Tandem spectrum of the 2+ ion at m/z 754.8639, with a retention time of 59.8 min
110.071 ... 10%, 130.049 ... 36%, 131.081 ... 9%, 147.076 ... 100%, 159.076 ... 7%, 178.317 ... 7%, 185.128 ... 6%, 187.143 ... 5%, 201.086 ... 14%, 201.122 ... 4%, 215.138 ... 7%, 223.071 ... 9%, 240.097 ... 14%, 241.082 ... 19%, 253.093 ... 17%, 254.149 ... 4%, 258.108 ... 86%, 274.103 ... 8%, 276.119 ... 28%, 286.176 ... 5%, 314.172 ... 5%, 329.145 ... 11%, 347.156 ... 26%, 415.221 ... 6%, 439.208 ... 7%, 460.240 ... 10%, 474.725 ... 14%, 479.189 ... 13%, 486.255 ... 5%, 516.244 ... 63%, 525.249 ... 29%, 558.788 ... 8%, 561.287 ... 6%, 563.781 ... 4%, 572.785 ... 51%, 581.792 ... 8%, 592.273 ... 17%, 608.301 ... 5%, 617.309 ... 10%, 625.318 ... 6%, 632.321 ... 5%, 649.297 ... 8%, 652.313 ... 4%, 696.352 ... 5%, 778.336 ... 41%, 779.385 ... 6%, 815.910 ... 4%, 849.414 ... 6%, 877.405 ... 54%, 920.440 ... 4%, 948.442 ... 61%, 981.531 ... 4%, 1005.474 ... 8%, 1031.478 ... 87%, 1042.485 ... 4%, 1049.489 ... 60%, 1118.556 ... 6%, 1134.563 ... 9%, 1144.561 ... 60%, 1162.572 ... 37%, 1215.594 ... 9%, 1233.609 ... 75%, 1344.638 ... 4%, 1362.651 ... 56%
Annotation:
- immonium H, 110.071
- y1-NH3, 130.049
- y1, 147.076
- int. LA, 185.128
- int. TL-CO, 187.143
- int. AE, 201.086
- int. TL, 215.138
- b2, 253.093
- y2-H2O, 258.108
- y2, 276.119
- int. ATL, 286.176
- int. LAE, 314.172
- y3-H2O, 329.145
- y3, 347.156
- int. TLAE, 415.221
- b8(2+), 439.208
- y4, 460.240
- b9(2+), 474.725
- b4, 479.189
- b10-H2O(2+), 516.244
- b10(2+), 525.249
- y5, 561.287
- b11-H2O(2+), 572.785
- b11(2+), 581.792
- b5, 592.273
- b12-H2O(2+), 608.301
- b12(2+), 617.309
- int. PEIGEV, 625.318
- y6, 632.321
- b6, 649.297
- b7, 778.336
- a8, 849.414
- b8, 877.405
- a9, 920.440
- b9, 948.442
- b10-H2O, 1031.478
- b10, 1049.489
- b11-H2O, 1144.561
- b11, 1162.572
- b12-H2O, 1215.594
- b12, 1233.609
- b13-H2O, 1344.638
- b13, 1362.651
Likeliest peptide: DHPEIGEVATLAEQ
Reliability: very high, 99%
Next best: none
Elemental formula: C64H101N17O25 | Monoisotopic mass: 1507.7155 Da | Matched intensity: 89% | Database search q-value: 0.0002 | Order not shown by the fragments: D1-H2, P3-E4

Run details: Species in the dataset: Yarrowia lipolytica and Rhodotorula toruloides. Experimental condition: strain: IFO0880; material: cells; method: label-free data-dependent acquisition, Orbitrap Fusion Lumos. Digest: trypsin. The data were collected using HCD fragmentation.